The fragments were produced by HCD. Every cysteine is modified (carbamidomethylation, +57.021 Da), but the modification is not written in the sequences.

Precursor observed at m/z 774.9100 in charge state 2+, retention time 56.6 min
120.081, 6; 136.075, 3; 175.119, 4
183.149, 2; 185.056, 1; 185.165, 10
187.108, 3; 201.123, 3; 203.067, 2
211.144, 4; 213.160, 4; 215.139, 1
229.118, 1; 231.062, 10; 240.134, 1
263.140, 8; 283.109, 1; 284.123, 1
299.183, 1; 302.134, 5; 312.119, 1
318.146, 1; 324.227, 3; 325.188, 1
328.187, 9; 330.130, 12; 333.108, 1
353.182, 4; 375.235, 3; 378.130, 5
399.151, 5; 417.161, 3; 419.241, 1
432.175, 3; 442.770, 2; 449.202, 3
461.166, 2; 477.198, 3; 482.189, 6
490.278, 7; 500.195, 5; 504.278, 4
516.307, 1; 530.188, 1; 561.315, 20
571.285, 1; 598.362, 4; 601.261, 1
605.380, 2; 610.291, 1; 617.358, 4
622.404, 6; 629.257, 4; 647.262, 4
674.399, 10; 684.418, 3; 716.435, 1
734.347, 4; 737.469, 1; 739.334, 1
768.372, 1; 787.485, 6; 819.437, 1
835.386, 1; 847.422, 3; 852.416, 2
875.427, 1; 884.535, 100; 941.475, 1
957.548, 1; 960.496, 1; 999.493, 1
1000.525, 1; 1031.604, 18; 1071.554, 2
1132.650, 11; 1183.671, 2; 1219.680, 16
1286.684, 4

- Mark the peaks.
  [(884.535, "y8"), (561.315, "y5"), (1031.604, "y9"), (1219.680, "y11"), (330.130, "b3"), (1132.650, "y10"), (231.062, "b2"), (674.399, "y6"), (263.140, "y2"), (490.278, "y4"), (120.081, "Imm-F"), (622.404, "PLIAAR internal"), (787.485, "y7"), (399.151, "b4-H2O"), (500.195, "b5-H2O"), (302.134, "a3"), (647.262, "b6-H2O"), (1286.684, "b12"), (211.144, "PL internal"), (187.108, "VS internal"), (417.161, "b4"), (324.227, "PLI internal"), (183.149, "PL-CO internal"), (203.067, "a2"), (442.770, "y8++"), (419.241, "y3"), (299.183, "AAR internal"), (516.307, "y9++"), (312.119, "b3-H2O")]

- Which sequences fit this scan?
  DDVSTFPLIAARPF
P(correct): 99%

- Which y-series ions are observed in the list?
  y2, y3, y4, y5, y6, y7, y8, y9, y10 and y11.

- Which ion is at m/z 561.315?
  m/z 561.315 corresponds to y5, i.e. the last 5 residues (AARPF), charge 1+.

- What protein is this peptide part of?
  Transcription initiation factor TFIID subunit 8 (TAF8, Q7Z7C8), residues 206 to 219.

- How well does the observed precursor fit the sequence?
  The calculated m/z equals 774.9065; accordingly, the error equals +4.6 ppm.